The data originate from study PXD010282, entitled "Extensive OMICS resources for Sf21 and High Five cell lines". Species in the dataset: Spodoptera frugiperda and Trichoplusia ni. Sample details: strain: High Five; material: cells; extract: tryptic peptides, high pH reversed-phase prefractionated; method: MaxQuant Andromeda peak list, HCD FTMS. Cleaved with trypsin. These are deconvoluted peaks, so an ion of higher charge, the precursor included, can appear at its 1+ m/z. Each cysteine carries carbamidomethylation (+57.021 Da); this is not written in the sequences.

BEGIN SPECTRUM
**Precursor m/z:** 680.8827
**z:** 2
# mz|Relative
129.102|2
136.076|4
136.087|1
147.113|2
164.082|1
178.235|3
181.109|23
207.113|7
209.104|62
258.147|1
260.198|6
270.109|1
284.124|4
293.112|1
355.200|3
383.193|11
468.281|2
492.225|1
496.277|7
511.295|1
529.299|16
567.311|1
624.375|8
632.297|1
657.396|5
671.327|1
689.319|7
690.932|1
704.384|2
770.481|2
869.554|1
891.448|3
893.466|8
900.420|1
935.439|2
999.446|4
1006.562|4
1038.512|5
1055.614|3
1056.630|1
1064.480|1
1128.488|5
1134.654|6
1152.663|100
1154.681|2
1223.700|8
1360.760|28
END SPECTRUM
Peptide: HAPGEVIKPGDLK (0.99)
Bond coverage: 9 of 12
Precursor neutral mass: 1359.751 Da
What each peak is:
- 129.102: y_1-H2O
- 147.113: y_1
- 181.109: a_2
- 209.104: b_2
- 260.198: y_2
- 270.109: PGD internal
- 284.124: PGE internal
- 383.193: PGEV internal
- 492.225: b_5
- 496.277: PGEVI internal
- 511.295: y_5-H2O
- 529.299: y_5
- 624.375: PGEVIK internal
- 657.396: y_6
- 704.384: b_7
- 770.481: y_7
- 869.554: y_8
- 1055.614: y_10
- 1134.654: y_11-H2O
- 1152.663: y_11
- 1223.700: y_12
- 1360.760: precursor